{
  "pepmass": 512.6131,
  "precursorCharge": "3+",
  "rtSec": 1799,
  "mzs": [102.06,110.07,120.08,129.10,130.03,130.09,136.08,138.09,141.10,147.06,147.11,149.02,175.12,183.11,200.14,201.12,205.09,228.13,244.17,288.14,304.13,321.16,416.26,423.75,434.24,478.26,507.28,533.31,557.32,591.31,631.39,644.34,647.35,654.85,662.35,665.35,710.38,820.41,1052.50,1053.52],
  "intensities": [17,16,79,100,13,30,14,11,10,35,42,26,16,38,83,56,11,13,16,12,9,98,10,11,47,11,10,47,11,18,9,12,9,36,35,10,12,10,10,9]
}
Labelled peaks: {"y1-H2O": 129.10, "y2": 321.16, "a2": 200.14, "Imm-F": 120.08, "y3": 434.24, "y4": 533.31, "y1": 147.11, "y10++": 654.85, "y5": 662.35, "y1-NH3": 130.09, "Imm-E": 102.06, "b2": 228.13, "y5-H2O": 644.34, "internal LC[+71.0371]": 288.14, "b6-NH3": 710.38, "y8": 1052.50, "y2-NH3": 304.13}
Candidates, best first:
* NLKKENFEVLC[+71.0371]K (prob. 90%)
Error: -0.2 ppm
Intensity explained: 64%
Backbone bonds with an ion: 7 of 11
Source protein: Serotransferrin (TF, Q29443)
Residues: 579-590
Organism: Bos taurus
Neutral mass: 1534.817 Da
Order not fixed by the main ion series: N1-L2, E5-F7

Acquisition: The sample was obtained from Homo sapiens. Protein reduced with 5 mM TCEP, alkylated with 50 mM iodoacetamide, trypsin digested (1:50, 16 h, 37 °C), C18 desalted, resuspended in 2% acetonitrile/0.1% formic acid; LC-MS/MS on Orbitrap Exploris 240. Recorded for this sample: treatment: untreated. Digest: trypsin. The instrument was Orbitrap Exploris 240, and the fragmentation method was HCD.